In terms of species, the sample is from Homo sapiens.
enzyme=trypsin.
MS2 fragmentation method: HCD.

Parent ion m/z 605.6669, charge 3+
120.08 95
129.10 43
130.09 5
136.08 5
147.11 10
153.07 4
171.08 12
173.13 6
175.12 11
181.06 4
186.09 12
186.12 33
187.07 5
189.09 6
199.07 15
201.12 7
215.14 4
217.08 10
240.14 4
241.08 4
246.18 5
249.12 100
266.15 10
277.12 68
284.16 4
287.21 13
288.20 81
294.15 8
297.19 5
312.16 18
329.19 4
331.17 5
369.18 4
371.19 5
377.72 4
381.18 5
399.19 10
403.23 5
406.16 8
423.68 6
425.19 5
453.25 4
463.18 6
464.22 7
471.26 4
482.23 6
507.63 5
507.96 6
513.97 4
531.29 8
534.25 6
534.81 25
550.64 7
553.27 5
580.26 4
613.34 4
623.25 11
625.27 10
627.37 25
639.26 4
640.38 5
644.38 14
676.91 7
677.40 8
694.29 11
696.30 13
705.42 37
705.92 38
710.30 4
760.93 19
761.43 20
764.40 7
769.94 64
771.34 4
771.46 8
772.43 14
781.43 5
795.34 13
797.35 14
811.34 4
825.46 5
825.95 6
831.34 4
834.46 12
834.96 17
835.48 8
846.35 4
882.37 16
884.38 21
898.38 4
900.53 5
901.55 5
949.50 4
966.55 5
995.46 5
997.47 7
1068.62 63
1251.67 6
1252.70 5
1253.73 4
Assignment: FEEGVGKPAKQLQDLR
Certainty: very high, 99%
Close rivals: none found
PTMs: none | Calculated monoisotopic mass: 1813.9686 Da | Measured neutral mass: 1813.979 Da | Residues whose order the peaks leave open: G6-K7, P8-A9
Peak identities: 120.08 [immonium F], 175.12 [y1], 186.12 [internal GK], 187.07 [internal EG], 249.12 [a2], 266.15 [y4(2+)], 277.12 [b2], 288.20 [y2], 297.19 [internal KPA], 377.72 [y6-18(2+)], 403.23 [y3], 406.16 [b3], 463.18 [b4], 531.29 [y4], 534.81 [y9(2+)], 627.37 [y11(2+)], 644.38 [y5], 676.91 [y12(2+)], 677.40 [y12(2+)+i], 705.42 [y13(2+)], 705.92 [y13(2+)+i], 760.93 [y14-18(2+)], 761.43 [y14-17(2+)], 764.40 [b14(2+)], 769.94 [y14(2+)], 772.43 [y6], 825.46 [y15-18(2+)], 825.95 [y15-17(2+)], 834.46 [y15(2+)], 834.96 [y15(2+)+i], 900.53 [y7], 901.55 [y7+i], 1068.62 [y9], 1253.73 [y11]